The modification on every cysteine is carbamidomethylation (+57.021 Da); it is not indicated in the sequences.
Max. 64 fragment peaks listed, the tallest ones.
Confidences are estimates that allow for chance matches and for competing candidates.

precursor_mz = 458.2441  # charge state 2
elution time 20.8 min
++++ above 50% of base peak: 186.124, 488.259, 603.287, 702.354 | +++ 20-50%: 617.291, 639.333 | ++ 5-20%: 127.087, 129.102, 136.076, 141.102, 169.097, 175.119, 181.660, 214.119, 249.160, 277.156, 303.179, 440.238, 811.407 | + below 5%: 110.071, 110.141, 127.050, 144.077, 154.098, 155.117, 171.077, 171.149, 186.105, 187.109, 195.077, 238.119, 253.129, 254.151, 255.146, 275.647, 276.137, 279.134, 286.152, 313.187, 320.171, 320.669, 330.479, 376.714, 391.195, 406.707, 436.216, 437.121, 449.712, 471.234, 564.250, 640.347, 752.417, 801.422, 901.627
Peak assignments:
ion	m/z
y1	175.12
y3	303.18
y4	440.24
y6	639.33
y6++	320.17
y7	752.42
y7++	376.71
b2	277.16
y3-NH3	286.15
y5-NH3++	276.14
a2	249.16
immonium H	110.07
immonium Y	136.08
Best candidate: YLAQHAGR
P(correct): 0.95
Next best: n/a
Elemental formula: C40H62N14O11
Monoisotopic mass: 914.4722 Da
Error: +1.5 ppm
Explained intensity: 18%
Residues whose order the peaks leave open: A3-Q4, A6-G7
Another precursor seems to contribute: NVVDGQQR/2 at m/z 458.24, with b2 214.12, b3 313.19, y4 488.26, y5 603.29, y6 702.35, y7 801.42

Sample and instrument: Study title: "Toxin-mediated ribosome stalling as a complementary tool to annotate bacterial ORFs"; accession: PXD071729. The sample originates from Mycobacterium tuberculosis H37Rv. The proteins underwent trypsin digestion. Instrument of acquisition: Orbitrap Eclipse.